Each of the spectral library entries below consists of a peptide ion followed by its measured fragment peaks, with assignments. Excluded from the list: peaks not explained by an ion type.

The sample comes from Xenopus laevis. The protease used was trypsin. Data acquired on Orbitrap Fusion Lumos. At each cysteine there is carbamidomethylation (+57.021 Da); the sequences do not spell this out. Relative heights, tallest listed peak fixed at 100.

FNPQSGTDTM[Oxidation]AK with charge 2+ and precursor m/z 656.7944
• 101.071 [4] "imm(Q)"
• 120.081 [100] "imm(F)"
• 129.102 [8] "y1-H2O"
• 147.113 [9] "y1"
• 198.124 [24] "int. PQ-CO"
• 218.150 [8] "y2"
• 226.119 [96] "int. PQ"
• 234.124 [14] "a2"
• 245.092 [28] "b2-NH3"
• 262.119 [51] "b2"
• 295.140 [5] "int. PQS-H2O"
• 313.152 [22] "int. PQS"
• 365.186 [3] "y3"
• 402.236 [4] "y4-CH4SO"
• 466.234 [15] "y4"
• 494.242 [7] "y10-CH4SO++"
• 526.242 [39] "y10++"
• 581.262 [3] "y5"
• 586.249 [3] "int. PQSGTD"
• 675.333 [5] "y7-CH4SO"
• 682.315 [4] "y6"
• 739.330 [11] "y7"
• 762.367 [14] "y8-CH4SO"
• 808.347 [3] "y8-H2O"
• 826.365 [35] "y8"
• 937.398 [4] "y9-NH3"
• 954.423 [3] "y9"
• 987.480 [10] "y10-CH4SO"
• 1051.477 [15] "y10"
Confidence: 99%

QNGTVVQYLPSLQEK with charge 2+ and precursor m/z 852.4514
• 101.071 [13] "a1"
• 129.102 [10] "y1-H2O"
• 147.112 [13] "y1"
• 225.098 [13] "b2-H2O"
• 226.082 [22] "b2-NH3"
• 228.134 [16] "int. VQ"
• 243.108 [20] "b2"
• 258.145 [14] "y2-H2O"
• 276.156 [11] "y2"
• 300.129 [10] "b3"
• 383.168 [20] "b4-H2O"
• 384.152 [30] "b4-NH3"
• 386.204 [14] "y3-H2O"
• 387.188 [16] "y3-NH3"
• 391.198 [10] "int. VQY"
• 401.179 [14] "b4"
• 404.214 [16] "y3"
• 426.235 [21] "int. PSLQ"
• 482.236 [15] "b5-H2O"
• 483.221 [24] "b5-NH3"
• 555.276 [12] "int. PSLQE"
• 582.289 [12] "b6-NH3"
• 701.383 [100] "y6"
• 814.467 [24] "y7"
• 977.530 [19] "y8"
• 1088.568 [10] "y9-NH3"
• 1105.593 [10] "y9"
• 1204.657 [16] "y10"
Confidence: 99%

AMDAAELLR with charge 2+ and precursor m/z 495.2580
• 104.053 [10] "imm(M)"
• 158.093 [2] "y1-NH3"
• 159.077 [5] "int. DA-CO"
• 175.090 [100] "a2"
• 175.119 [20] "y1"
• 187.072 [4] "int. DA"
• 203.085 [28] "b2"
• 219.081 [2] "int. MD-CO"
• 247.076 [11] "int. MD"
• 258.109 [4] "int. DAA"
• 288.202 [3] "y2"
• 318.113 [20] "b3"
• 387.151 [2] "int. DAAE"
• 389.151 [3] "b4"
• 401.289 [9] "y3"
• 530.332 [7] "y4"
• 601.370 [12] "y5"
• 672.410 [12] "y6"
• 787.436 [32] "y7"
Confidence: 99%

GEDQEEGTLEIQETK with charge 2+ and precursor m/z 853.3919
• 101.071 [18] "imm(Q)"
• 129.102 [33] "y1-H2O"
• 130.086 [16] "y1-NH3"
• 147.113 [44] "y1"
• 159.076 [37] "a2"
• 187.071 [100] "b2"
• 241.082 [40] "int. EE-H2O"
• 244.093 [92] "int. DQ"
• 248.160 [65] "y2"
• 258.109 [18] "int. QE"
• 259.094 [19] "int. EE"
• 302.099 [34] "b3"
• 359.192 [32] "y3-H2O"
• 373.134 [30] "int. EDQ"
• 377.202 [37] "y3"
• 401.203 [20] "int. EGTL"
• 430.158 [20] "b4"
• 505.261 [58] "y4"
• 559.194 [21] "b5"
• 618.343 [42] "y5"
• 747.389 [37] "y6"
• 1018.541 [43] "y9"
• 1147.583 [51] "y10"
Confidence: 99%

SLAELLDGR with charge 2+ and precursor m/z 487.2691
• 157.133 [3] "int. LA-CO"
• 173.092 [6] "int. AE-CO"
• 173.129 [100] "a2"
• 175.119 [4] "y1"
• 185.129 [3] "int. LA"
• 201.087 [9] "int. AE"
• 201.124 [41] "b2"
• 215.139 [6] "int. EL-CO"
• 232.141 [24] "y2"
• 243.134 [5] "int. EL"
• 272.161 [9] "b3"
• 314.172 [3] "int. LAE"
• 347.169 [7] "y3"
• 460.251 [6] "y4"
• 573.339 [10] "y5"
• 702.385 [6] "y6"
• 773.421 [18] "y7"
Confidence: 99%

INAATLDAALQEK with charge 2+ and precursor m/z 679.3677
• 101.071 [9] "imm(Q)"
• 129.102 [21] "y1-H2O"
• 147.113 [15] "y1"
• 158.092 [11] "int. NA-CO"
• 186.086 [20] "int. NA"
• 200.139 [17] "a2"
• 201.124 [17] "int. LD-CO"
• 211.107 [17] "b2-NH3"
• 228.134 [100] "b2"
• 229.117 [12] "int. LD"
• 244.130 [10] "int. AAT"
• 257.125 [11] "int. NAA"
• 299.171 [58] "b3"
• 353.185 [8] "b4-NH3"
• 386.204 [13] "y3-H2O"
• 404.211 [9] "y3"
• 454.228 [10] "b5-NH3"
• 659.380 [11] "y6"
• 774.398 [30] "y7"
• 887.486 [15] "y8"
• 988.537 [14] "y9"
• 1059.572 [12] "y10"
• 1130.588 [19] "y11"
Confidence: 99%